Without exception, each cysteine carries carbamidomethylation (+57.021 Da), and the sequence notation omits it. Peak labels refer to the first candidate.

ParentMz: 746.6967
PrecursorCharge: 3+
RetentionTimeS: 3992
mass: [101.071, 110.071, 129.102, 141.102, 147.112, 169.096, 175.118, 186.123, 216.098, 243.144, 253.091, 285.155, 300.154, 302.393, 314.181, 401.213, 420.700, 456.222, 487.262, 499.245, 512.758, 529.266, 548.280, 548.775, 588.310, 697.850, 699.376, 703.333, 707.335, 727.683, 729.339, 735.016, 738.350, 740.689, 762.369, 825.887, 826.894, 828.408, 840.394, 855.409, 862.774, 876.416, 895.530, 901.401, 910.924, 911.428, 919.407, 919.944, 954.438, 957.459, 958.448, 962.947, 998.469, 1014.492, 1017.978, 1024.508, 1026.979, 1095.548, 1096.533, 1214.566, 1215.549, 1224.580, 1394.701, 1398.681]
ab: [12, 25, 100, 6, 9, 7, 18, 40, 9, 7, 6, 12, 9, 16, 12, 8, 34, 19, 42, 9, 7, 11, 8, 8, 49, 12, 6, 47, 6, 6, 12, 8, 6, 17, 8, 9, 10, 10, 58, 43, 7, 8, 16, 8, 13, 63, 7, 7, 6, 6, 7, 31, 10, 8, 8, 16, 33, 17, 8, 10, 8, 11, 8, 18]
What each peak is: y1 +R (175.118), y4 +PSQ (487.262), y5 +T (588.310), y6 +D (703.333), y7 +H (840.394), y7++ (420.700), y8 +A (911.428), y8++ (456.222), y9 +L (1024.508), y9++ (512.758), y10 +A (1095.548), y10++ (548.280), y11 +E (1224.580), y13 +GL (1394.701), y13++ (697.850), y14++ +E (762.369), y15++ +E (826.894), y16++ +G (855.409), y18++ +SQ (962.947), y19++ +A (998.469), y20++ +G (1026.979), y21+++ +K (727.683), b2 +GK (186.123), b3 +G (243.144), b4 +A (314.181), b5 +S (401.213), b6 +Q (529.266), b10 (901.401), b11 +L (1014.492), b13 +EA (1214.566), b15 +LA (1398.681), b17++ +HD (825.887), b18++ +T (876.416), y17-NH3++ (910.924), y18-NH3++ (954.438), y20-H2O++ (1017.978), b2-NH3 (169.096), parent-H2O+++ (740.689), SQ internal (216.098), HD internal (253.091), EGL internal (300.154), imm(Q) (101.071), imm(H) (110.071), y10++ M+1 (548.775), y10 M+1 (1096.533)
Best hit: GKGASQGEEGLEALAHDTPSQR - confident
PTMs: none; Monoisotopic mass: 2237.0673 Da; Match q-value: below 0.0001; Precursor neutral mass: 2237.068 Da; Order taken from the database: P19-Q21

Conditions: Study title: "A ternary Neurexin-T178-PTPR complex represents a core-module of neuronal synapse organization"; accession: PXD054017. Species in the dataset: Mus musculus and Rattus norvegicus. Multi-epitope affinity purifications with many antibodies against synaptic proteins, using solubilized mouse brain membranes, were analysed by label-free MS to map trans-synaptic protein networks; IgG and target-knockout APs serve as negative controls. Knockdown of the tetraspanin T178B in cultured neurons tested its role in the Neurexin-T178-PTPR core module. Peptides were generated by digestion with trypsin. Fragmentation by HCD.